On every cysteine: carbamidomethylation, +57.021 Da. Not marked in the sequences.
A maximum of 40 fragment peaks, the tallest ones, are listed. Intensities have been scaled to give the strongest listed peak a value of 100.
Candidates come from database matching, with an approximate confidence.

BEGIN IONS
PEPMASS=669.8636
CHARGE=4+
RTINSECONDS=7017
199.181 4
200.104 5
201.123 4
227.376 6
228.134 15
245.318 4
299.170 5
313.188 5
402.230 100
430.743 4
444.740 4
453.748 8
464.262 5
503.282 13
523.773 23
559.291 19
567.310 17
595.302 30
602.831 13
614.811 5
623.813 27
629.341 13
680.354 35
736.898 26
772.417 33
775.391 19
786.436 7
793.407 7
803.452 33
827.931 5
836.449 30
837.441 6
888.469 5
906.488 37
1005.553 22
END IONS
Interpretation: ALAHAMPTLVQALIEAGADPFIRDR (0.99)
Modified residues: none; Theoretical neutral mass: 2675.4217 Da; Error: +1.3 ppm; Intensity explained: 94%; Bonds covered: 12 of 24; Source protein: Ankyrin repeat protein (MXAN_2162, Q1DAD8); Observed mass: 2675.425 Da; Order not fixed by the main ion series: A1-A5, P7-T8, G17-D19, P20-R25
Fragment assignments: 200.10 int. QA, 228.13 int. VQ, 299.17 int. VQA, 313.19 int. QAL, 402.23 y6^2+, 444.74 b9-H2O^2+, 453.75 b9^2+, 464.26 b5, 503.28 b10^2+, 523.77 y9^2+, 559.29 y10^2+, 567.31 b11^2+, 595.30 b6, 602.83 b12^2+, 614.81 y11-H2O^2+, 623.81 y11^2+, 629.34 int. PFIRD, 680.35 y12^2+, 736.90 y13^2+, 772.42 y14^2+, 775.39 b8-H2O, 793.41 b8, 803.45 y6, 827.93 y15-NH3^2+, 836.45 y15^2+, 888.47 b9-H2O, 906.49 b9, 1005.55 b10

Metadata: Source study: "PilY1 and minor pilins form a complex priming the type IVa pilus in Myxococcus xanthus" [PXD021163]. This one is from Myxococcus xanthus DK 1622. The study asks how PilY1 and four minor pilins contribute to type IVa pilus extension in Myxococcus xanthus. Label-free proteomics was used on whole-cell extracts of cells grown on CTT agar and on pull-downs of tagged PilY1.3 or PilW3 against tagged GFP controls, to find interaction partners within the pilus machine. Sample details: strain: DK1622 derivative. Peptides were generated by digestion with trypsin. What were the spectra measured on? Q Exactive.